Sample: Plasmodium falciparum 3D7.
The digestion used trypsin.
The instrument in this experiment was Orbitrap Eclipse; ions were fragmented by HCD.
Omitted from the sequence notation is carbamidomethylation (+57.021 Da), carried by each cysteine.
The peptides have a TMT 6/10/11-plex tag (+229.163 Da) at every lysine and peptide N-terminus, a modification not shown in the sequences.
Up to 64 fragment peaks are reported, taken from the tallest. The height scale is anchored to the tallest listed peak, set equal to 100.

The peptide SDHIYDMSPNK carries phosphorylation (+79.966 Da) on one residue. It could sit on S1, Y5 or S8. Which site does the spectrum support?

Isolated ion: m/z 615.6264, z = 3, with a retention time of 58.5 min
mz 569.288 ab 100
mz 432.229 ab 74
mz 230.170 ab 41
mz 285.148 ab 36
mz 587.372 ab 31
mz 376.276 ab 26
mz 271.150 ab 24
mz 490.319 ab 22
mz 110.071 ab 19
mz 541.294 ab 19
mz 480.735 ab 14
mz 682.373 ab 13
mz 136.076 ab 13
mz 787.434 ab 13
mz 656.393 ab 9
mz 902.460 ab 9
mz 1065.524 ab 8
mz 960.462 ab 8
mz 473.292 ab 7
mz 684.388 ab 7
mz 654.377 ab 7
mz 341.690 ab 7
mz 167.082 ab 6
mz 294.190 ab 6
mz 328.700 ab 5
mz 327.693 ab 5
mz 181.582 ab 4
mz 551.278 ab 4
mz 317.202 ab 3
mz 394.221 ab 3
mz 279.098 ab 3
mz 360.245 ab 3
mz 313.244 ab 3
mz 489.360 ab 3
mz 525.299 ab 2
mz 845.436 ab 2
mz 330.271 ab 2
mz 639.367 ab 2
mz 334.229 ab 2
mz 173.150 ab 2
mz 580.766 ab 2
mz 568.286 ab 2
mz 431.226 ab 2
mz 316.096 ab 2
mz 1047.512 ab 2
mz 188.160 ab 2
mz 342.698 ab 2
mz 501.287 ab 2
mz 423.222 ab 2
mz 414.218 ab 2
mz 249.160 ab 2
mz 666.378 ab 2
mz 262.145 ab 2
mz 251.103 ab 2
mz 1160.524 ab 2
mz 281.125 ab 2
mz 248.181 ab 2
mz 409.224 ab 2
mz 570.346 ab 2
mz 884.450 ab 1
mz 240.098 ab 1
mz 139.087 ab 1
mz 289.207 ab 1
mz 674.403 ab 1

Placement on S8 fits b_6++ at 480.735, b_5 at 845.436 and b_6 at 960.462; placement on Y5 does not. Checked against b_3++ at 285.148, b_2 at 432.229 and b_3 at 569.288: S8 fits, no fit for S1. Position of the modification: S8. Written out: SDHIYDMS(+79.97)PNK.

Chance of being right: 99%
Annotation: 110.071 is Imm-H; 136.076 is Imm-Y; 230.170 is cleaved tag; 251.103 is int YD-CO; 279.098 is int YD; 285.148 is b_3++; 289.207 is a_1; 294.190 is y_3++; 317.202 is b_1; 328.700 is y_4-H3PO4++; 341.690 is b_4++; 376.276 is y_1; 394.221 is y_5-H3PO4++; 414.218 is b_2-H2O; 423.222 is b_5++; 432.229 is b_2; 473.292 is y_2-NH3; 480.735 is b_6++; 490.319 is y_2; 541.294 is a_3; 551.278 is b_3-H2O; 569.288 is b_3; 570.346 is y_3-NH3; 580.766 is b_8-H3PO4++; 587.372 is y_3; 654.377 is a_4; 656.393 is y_4-H3PO4; 682.373 is b_4; 787.434 is y_5-H3PO4; 845.436 is b_5; 902.460 is y_6-H3PO4; 960.462 is b_6; 1065.524 is y_7-H3PO4; 1160.524 is b_8-H3PO4